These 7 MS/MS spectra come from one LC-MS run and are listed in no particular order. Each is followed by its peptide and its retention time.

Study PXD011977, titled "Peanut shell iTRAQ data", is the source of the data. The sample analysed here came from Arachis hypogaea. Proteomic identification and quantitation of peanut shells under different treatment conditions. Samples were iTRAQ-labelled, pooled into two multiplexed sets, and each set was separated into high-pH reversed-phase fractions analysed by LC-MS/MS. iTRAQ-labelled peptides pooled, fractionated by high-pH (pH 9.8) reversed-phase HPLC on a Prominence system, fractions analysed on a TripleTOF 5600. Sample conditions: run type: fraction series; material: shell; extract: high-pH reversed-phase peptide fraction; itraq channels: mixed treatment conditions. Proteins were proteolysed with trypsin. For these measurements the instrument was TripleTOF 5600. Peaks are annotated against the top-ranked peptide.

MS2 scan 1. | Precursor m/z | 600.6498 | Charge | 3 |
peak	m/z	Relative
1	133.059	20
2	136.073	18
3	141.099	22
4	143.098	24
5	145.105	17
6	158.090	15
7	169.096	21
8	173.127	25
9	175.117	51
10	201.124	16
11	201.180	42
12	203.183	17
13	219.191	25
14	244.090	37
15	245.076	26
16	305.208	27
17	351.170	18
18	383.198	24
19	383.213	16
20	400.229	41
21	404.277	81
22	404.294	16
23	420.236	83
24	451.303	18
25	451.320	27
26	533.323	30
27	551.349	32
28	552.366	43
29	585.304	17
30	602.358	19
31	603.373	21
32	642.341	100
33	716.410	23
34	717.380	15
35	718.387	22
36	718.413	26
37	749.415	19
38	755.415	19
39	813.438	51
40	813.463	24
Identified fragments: 175.117 y1 +R; 400.229 y4 +PAG; 585.304 y6 +GQ; 642.341 y7 +G; 755.415 y8 +I; 404.277 b1 +[+304.2054]-V; 551.349 b2 +F; 813.438 b4 +FD; 158.090 y1-NH3; 383.198 y4-NH3; 305.208 cleaved tag
Proposed peptide: [+304.2054]-VFFDMTIGGQPAGR - very strong, 99%
Eluted at 37.5 min

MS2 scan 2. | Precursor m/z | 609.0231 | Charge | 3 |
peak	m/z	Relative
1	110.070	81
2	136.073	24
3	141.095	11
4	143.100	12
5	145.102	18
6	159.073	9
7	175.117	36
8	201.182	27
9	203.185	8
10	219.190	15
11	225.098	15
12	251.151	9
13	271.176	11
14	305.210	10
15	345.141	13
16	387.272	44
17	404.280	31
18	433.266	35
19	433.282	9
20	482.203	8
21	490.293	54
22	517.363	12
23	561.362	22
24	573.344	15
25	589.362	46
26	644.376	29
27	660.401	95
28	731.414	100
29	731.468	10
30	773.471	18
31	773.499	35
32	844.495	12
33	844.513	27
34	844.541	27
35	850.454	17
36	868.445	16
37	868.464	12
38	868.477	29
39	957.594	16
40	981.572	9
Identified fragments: 175.117 y1 +R; 387.272 y3 +VL; 573.344 y5 +AD; 644.376 y6 +A; 731.414 y7 +S; 868.464 y8 +H; 433.266 b1 +[+304.2054]-Q; 490.293 b2 +G; 589.362 b3 +V; 660.401 b4 +A; 773.471 b5 +L; 844.513 b6 +A; 957.594 b7 +L; 271.176 y2-NH3; 850.454 y8-H2O; 561.362 a3; 225.098 internal-HS; 251.151 internal-LH; 345.141 internal-SAAD; 110.070 imm(H)
Proposed peptide: [+304.2054]-QGVALALHSAADVLR - very strong, 99%
Eluted at 33.0 min

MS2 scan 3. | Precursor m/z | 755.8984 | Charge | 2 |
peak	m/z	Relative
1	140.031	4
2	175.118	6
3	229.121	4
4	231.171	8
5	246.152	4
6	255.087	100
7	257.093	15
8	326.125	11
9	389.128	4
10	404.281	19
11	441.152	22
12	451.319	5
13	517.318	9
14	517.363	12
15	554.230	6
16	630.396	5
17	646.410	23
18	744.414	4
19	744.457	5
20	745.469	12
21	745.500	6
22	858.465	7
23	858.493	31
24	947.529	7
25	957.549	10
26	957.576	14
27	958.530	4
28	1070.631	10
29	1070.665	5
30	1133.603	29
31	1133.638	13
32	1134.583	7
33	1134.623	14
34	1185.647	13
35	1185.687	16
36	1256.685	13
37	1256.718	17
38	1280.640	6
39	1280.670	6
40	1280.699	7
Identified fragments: 231.171 y2 +LV; 404.281 b1 +[+304.2054]-V; 517.363 b2 +L; 646.410 b3 +E; 745.469 b4 +V; 947.529 b6 +SD; 1133.603 b8 +AD; 1280.670 b9 +F; 389.128 internal-SDAD
Proposed peptide: [+304.2054]-VLEVSDADFLV - very strong, 99%
Eluted at 53.6 min

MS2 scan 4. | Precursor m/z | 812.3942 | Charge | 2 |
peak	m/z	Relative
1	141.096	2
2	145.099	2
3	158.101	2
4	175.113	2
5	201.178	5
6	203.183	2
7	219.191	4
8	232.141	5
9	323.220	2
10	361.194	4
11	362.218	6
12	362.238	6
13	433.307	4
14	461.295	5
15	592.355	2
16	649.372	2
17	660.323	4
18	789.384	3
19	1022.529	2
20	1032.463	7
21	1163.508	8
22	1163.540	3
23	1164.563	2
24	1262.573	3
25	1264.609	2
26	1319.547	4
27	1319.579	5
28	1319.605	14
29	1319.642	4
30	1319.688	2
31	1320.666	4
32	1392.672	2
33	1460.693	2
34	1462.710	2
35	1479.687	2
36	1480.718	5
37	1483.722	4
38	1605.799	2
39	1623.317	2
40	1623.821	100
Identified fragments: 232.141 y2 +GR; 660.323 y6; 789.384 y7 +E; 1032.463 y10 +GGE; 1163.508 y11 +M; 1262.573 y12 +V; 362.238 b1 +[+304.2054]-G; 461.295 b2 +V; 592.355 b3 +M; 649.372 b4 +G; 1392.672 b11; 433.307 a2
Proposed peptide: [+304.2054]-GVMGGEEGIEEGR - very strong, 99%
Eluted at 11.2 min

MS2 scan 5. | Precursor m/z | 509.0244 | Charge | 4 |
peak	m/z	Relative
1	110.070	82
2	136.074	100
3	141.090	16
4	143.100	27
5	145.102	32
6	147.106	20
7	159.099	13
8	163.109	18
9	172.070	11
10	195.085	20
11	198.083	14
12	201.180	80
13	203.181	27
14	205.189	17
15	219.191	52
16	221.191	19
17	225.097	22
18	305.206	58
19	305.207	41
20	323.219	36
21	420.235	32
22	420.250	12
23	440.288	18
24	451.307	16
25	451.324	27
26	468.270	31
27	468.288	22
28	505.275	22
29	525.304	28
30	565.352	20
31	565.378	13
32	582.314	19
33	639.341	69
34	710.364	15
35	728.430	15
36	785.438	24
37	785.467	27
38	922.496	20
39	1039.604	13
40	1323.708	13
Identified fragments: 451.324 y1 +K[+304.2054]; 565.352 y2 +N; 728.430 y3 +Y; 785.438 y4 +G; 922.496 y5 +H; 505.275 y6++ +S; 1323.708 y9 +NTV; 468.270 b1 +[+304.2054]-Y; 525.304 b2 +G; 582.314 b3 +G; 639.341 b4 +G; 710.364 b5 +A; 440.288 a1; 172.070 internal-GGG; 195.085 internal-HG; 225.097 internal-SH; 110.070 imm(H); 136.074 imm(Y)
Proposed peptide: [+304.2054]-YGGGANTVSHGYNK[+304.2054] - very strong, 99%
Eluted at 6.2 min

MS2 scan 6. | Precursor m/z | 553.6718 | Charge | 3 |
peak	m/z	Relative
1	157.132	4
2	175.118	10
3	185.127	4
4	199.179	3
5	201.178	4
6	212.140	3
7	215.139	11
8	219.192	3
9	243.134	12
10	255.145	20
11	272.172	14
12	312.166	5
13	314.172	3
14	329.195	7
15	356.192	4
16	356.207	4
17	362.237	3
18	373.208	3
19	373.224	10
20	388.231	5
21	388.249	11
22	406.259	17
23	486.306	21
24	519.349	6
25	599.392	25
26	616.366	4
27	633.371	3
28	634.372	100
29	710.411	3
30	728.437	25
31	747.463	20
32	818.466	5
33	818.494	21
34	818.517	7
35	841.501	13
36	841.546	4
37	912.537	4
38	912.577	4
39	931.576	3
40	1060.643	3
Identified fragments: 175.118 y1 +R; 272.172 y2 +P; 373.224 y3 +T; 486.306 y4 +I; 599.392 y5 +L; 728.437 y6 +E; 841.501 y7 +L; 912.537 y8 +A; 406.259 b1 +[+304.2054]-T; 519.349 b2 +I; 634.372 b3 +D; 747.463 b4 +I; 818.494 b5 +A; 931.576 b6 +L; 255.145 y2-NH3; 356.192 y3-NH3; 710.411 y6-H2O; 356.207 y6-NH3++; 616.366 b3-H2O; 185.127 internal-IA; 215.139 internal-IT; 243.134 internal-LE; 314.172 internal-ALE
Proposed peptide: [+304.2054]-TIDIALELITPR - very strong, 99%
Eluted at 55.5 min

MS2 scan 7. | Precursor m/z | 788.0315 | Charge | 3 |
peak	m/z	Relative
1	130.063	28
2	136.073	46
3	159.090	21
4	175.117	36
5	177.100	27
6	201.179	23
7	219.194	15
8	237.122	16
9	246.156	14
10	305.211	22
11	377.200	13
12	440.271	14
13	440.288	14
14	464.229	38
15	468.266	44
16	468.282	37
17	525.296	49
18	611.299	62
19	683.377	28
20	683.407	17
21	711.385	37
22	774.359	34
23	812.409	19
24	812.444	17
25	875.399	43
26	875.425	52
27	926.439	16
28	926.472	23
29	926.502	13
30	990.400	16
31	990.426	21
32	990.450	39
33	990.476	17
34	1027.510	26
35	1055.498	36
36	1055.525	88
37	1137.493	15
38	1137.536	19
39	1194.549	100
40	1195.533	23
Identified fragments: 175.117 y1 +R; 246.156 y2 +A; 377.200 y3 +M; 464.229 y4 +S; 611.299 y5 +F; 774.359 y6 +Y; 875.399 y7 +T; 990.426 y8 +D; 1137.493 y9 +F; 468.282 b1 +[+304.2054]-Y; 525.296 b2 +G; 711.385 b3 +W; 812.409 b4 +T; 926.472 b6 +GG; 1055.498 b7 +E; 440.288 a1; 683.377 a3; 1027.510 a7; 136.073 imm(Y); 159.090 imm(W); 305.211 cleaved tag
Proposed peptide: [+304.2054]-YGWTGGEIGFDTYFSMAR - very strong, 99%
Eluted at 51.5 min